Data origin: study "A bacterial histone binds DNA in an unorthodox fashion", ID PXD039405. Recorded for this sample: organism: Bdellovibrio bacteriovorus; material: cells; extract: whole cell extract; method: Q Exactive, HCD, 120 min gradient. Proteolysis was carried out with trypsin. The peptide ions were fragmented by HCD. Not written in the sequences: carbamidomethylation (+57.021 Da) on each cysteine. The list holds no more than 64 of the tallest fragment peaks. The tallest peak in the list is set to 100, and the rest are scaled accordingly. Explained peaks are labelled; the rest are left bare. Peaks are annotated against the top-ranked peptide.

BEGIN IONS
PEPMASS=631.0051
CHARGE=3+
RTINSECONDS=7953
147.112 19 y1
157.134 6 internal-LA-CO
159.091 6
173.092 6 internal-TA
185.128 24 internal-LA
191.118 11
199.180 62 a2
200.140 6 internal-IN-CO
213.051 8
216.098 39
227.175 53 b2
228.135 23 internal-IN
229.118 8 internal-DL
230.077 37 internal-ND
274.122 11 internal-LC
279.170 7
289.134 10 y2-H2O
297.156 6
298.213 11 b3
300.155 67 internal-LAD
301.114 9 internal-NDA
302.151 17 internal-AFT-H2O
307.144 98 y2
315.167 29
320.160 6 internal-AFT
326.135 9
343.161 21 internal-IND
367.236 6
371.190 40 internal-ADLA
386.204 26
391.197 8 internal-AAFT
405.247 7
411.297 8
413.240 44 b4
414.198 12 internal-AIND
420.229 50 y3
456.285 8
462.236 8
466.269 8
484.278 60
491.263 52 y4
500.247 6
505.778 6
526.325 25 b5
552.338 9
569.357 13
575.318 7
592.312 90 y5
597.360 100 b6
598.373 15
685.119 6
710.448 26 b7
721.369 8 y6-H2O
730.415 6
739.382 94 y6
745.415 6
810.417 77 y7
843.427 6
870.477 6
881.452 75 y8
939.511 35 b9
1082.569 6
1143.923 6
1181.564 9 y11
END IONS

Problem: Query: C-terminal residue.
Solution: Lysine, i.e. K.

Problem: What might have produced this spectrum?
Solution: ILADLAINDAAAFTALCK
P(correct): 0.99

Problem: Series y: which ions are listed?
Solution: y1, y2, y3, y4, y5, y6, y7, y8 and y11.

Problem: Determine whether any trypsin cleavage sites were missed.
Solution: Zero missed sites.